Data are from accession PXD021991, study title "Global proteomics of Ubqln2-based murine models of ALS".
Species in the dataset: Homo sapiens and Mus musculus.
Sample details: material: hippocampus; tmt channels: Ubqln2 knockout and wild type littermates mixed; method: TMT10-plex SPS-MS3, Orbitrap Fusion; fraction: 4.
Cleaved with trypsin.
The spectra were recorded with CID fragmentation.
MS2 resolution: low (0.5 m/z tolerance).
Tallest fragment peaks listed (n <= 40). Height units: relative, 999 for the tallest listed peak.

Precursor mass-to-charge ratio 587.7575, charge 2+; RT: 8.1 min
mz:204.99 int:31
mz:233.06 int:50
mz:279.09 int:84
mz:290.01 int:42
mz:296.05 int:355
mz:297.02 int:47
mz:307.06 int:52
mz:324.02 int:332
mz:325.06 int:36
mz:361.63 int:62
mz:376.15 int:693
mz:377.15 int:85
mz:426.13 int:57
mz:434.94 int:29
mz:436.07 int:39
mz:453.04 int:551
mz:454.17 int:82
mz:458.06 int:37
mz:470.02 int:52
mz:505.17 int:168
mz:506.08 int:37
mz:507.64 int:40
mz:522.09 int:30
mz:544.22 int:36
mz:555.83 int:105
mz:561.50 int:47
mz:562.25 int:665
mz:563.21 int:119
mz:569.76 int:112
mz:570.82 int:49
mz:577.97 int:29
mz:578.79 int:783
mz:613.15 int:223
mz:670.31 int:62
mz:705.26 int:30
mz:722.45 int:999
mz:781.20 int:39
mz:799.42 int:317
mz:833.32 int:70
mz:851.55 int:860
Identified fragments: 376.15 [y1 +K[+229.1629]], 505.17 [y2 +E], 562.25 [y3 +G], 722.45 [y4 +C[+57.0215]], 361.63 [y4++], 851.55 [y5 +E], 426.13 [y5++], 324.02 [b2 +C[+57.0215]Y], 453.04 [b3 +E], 613.15 [b4 +C[+57.0215]], 670.31 [b5 +G], 799.42 [b6 +E], 544.22 [y3-H2O], 705.26 [y4-NH3], 833.32 [y5-H2O], 781.20 [b6-H2O], 296.05 [a2], 578.79 [precursor-H2O++], 377.15 [y1 M+1], 454.17 [b3 M+1], 506.08 [y2 M+1], 563.21 [y3 M+1]
Matches: {"C[+57.0215]YEC[+57.0215]GEK[+229.1629]": "99%"}
Calculated mass: 1173.4997 Da
Precursor mass error: +0.6 ppm
Observed mass: 1173.500 Da